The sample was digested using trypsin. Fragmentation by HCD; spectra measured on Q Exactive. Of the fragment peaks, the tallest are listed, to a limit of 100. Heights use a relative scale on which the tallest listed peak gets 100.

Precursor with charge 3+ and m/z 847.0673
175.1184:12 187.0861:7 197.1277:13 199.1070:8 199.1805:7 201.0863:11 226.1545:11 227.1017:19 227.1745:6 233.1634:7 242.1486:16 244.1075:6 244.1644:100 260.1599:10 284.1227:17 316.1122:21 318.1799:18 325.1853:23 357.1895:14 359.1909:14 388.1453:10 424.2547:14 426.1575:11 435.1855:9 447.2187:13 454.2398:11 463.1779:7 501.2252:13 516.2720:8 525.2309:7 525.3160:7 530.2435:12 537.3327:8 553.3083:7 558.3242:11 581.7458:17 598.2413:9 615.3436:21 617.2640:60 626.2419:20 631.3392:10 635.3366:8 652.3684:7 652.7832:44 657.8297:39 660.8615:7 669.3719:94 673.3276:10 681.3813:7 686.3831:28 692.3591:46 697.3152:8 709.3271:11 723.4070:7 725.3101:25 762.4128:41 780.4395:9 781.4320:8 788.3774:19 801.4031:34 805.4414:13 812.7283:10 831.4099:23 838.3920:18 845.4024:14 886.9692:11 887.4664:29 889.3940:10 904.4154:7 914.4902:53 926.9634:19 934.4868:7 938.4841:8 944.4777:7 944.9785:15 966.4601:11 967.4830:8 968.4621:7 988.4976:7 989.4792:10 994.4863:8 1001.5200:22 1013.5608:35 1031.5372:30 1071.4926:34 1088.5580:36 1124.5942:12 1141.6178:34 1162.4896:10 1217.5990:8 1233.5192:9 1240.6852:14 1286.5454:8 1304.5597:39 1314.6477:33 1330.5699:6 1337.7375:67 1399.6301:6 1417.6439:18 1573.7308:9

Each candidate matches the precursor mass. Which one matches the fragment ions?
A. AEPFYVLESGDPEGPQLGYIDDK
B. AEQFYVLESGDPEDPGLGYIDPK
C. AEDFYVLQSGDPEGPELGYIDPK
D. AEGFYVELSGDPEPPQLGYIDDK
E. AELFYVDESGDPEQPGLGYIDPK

The answer is C. How many b and y ions match? 2 for A, 7 for B, 20 for C, 1 for D and 8 for E.

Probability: 99%
Peak identities: y2 244.1644 | y3 359.1909 | y5 635.3366 | y6 692.3591 | y7 805.4414 | y8 934.4868 | y9 1031.5372 | y9 2+ 516.2720 | y10 1088.5580 | y11 1217.5990 | y12 1314.6477 | y12 2+ 657.8297 | y15 1573.7308 | b2 201.0863 | b3 316.1122 | b4 463.1779 | b5 626.2419 | b6 725.3101 | b7 838.3920 | b8 966.4601 | y2-H2O 226.1545 | a4 435.1855 | a6 697.3152 | int(PEG) 284.1227 | int(QSGD) 388.1453 | int(DFYV) 525.2309